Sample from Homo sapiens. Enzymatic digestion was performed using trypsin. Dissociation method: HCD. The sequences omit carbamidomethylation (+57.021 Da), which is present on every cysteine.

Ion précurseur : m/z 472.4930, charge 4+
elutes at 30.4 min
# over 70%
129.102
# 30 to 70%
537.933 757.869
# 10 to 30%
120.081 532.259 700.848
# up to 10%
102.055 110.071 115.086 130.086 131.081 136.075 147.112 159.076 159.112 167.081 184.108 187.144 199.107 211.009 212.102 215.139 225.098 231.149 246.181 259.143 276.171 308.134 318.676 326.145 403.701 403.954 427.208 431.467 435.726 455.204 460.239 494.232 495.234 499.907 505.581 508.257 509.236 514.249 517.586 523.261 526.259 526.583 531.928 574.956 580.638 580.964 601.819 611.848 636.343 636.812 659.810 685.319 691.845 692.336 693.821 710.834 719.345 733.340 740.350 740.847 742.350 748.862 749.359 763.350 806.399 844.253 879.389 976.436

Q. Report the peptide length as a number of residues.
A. Length: 15 residues.

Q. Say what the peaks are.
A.
129.10  y_1-18
537.93  y_13^3
757.87  y_12^2
120.08  F immonium
700.85  y_11^2
147.11  y_1
749.36  y_12-17^2
130.09  y_1-17
748.86  y_12-18^2
212.10  int(PN)
636.81  y_10^2
276.17  b_2
531.93  b_13^3
136.08  Y immonium
806.40  y_13^2
692.34  y_11-17^2
259.14  b_2-17
505.58  y_12^3
691.85  y_11-18^2
636.34  y_5
318.68  y_5^2
403.70  y_13^4
184.11  int(PN-28)
102.06  E immonium
403.95  y_13^4 13C
435.73  y_14^4

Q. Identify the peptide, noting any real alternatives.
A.
* FKPNQTRTYDREGFK [0.99]